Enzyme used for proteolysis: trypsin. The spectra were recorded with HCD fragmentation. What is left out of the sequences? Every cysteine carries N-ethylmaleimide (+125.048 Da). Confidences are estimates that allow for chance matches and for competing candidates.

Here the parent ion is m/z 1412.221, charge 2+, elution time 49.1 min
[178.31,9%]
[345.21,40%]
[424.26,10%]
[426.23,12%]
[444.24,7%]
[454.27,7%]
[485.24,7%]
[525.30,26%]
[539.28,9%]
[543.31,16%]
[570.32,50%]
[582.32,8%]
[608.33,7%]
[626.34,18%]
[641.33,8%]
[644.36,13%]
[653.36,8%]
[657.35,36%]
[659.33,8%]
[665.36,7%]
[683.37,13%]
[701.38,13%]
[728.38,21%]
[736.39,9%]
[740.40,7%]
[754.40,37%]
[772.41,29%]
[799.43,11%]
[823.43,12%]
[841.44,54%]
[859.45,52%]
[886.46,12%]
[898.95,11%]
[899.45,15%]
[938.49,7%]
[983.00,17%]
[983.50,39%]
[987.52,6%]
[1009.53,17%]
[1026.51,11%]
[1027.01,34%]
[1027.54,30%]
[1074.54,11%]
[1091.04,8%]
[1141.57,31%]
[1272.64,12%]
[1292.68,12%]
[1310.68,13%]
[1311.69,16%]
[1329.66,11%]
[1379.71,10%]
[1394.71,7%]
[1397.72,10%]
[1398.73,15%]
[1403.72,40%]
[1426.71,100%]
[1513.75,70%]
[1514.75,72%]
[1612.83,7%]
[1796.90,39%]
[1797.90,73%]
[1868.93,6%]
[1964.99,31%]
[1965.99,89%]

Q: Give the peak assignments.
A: 345.21 (y3 +PTK) | 570.32 (y5 +PQ) | 657.35 (y6 +S) | 728.38 (y7 +A) | 799.43 (y8 +A) | 886.46 (y9 +S) | 987.52 (y10 +T) | 1074.54 (y11 +S) | 1272.64 (y13 +PT) | 1329.66 (y14 +G) | 1426.71 (y15 +P) | 1513.75 (y16 +S) | 1612.83 (y17 +V) | 1796.90 (y19 +PS) | 898.95 (y19++) | 1964.99 (y21 +PA) | 983.00 (y21++) | 1026.51 (y22++ +S) | 444.24 (b5) | 543.31 (b6 +V) | 644.36 (b7 +T) | 701.38 (b8 +G) | 772.41 (b9 +A) | 859.45 (b10 +S) | 1027.54 (b12 +PA) | 1310.68 (b15 +PSV) | 1397.72 (b16 +S) | 426.23 (b5-H2O) | 525.30 (b6-H2O) | 626.34 (b7-H2O) | 683.37 (b8-H2O) | 754.40 (b9-H2O) | 841.44 (b10-H2O) | 938.49 (b11-H2O) | 1009.53 (b12-H2O) | 1292.68 (b15-H2O) | 1379.71 (b16-H2O) | 1403.72 (precursor-NH3++) | 539.28 (internal PAPSVS) | 899.45 (y19++ M+1) | 1311.69 (b15 M+1) | 1398.73 (b16 M+1) | 1514.75 (y16 M+1) | 1797.90 (y19 M+1)

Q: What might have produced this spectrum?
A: AIATSVTGASPAPSVSPGPTSTSAASPQPTK
Est. probability: 99%

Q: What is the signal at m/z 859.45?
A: The signal at m/z 859.45 is annotated b10: the first 10 residues (AIATSVTGAS), charge 1+.

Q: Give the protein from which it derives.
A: FGENESH: predicted gene_8.231 protein (FGENESH: predicted gene_8.231, A0A0K3CJ44, Rhodotorula toruloides), residues 151 to 181; the same sequence is also encoded elsewhere (other genes: 1).

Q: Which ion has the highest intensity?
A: The signal at m/z 1426.71 corresponds to y15, namely the last 15 residues (PGPTSTSAASPQPTK), charge 1+.

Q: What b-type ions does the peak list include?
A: b5, b6, b7, b8, b9, b10, b12, b15 and b16.